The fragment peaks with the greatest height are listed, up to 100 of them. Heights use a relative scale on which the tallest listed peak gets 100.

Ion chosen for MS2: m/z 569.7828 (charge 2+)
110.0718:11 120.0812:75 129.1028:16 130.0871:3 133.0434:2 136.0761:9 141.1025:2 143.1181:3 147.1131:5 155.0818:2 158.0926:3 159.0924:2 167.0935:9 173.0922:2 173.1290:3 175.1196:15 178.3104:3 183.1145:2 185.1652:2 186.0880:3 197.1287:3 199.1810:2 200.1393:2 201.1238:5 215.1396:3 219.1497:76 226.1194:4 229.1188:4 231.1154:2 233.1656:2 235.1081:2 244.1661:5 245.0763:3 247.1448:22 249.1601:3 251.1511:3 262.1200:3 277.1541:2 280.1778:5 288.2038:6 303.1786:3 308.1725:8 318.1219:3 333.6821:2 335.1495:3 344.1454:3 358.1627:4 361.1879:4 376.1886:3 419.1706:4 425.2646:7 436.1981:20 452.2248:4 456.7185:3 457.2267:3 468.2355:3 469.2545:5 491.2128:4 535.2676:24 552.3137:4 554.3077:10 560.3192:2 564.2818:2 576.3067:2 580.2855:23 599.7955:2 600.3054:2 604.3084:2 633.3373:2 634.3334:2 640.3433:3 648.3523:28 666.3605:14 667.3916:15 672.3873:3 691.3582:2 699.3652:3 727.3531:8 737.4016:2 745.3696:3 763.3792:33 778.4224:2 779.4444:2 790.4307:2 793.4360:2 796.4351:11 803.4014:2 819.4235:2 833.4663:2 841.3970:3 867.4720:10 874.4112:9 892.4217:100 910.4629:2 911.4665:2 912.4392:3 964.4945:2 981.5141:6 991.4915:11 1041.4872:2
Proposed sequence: FVEDLVTC[Carbamidomethyl]R (99%)
PTMs: carbamidomethylation on C8 | Formula: C49H79N13O16S | Calculated mass: 1137.5488 Da | Mass error: +1.9 ppm
Assigned peaks: y7 892.4217 | a2 219.1497 | imm(F) 120.0812 | y6 763.3792 | y5 648.3523 | y4 535.2676 | b2 247.1448 | y3 436.1981 | y1 175.1196 | y8 991.4915 | y7-H2O 874.4112 | internal VT 201.1238 | b4 491.2128 | internal VE 229.1188 | y3-NH3 419.1706 | internal EDL 358.1627 | b3 376.1886 | y1-NH3 158.0926 | internal VT-CO 173.1290 | y2 335.1495 | internal ED 245.0763 | internal VED 344.1454 | y2-NH3 318.1219 | y6-H2O 745.3696 | imm(C(cam)) 133.0434 | internal VT-H2O 183.1145

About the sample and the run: The proteins underwent trypsin digestion. MS2 spectra: HCD, acquired on Orbitrap Fusion Lumos.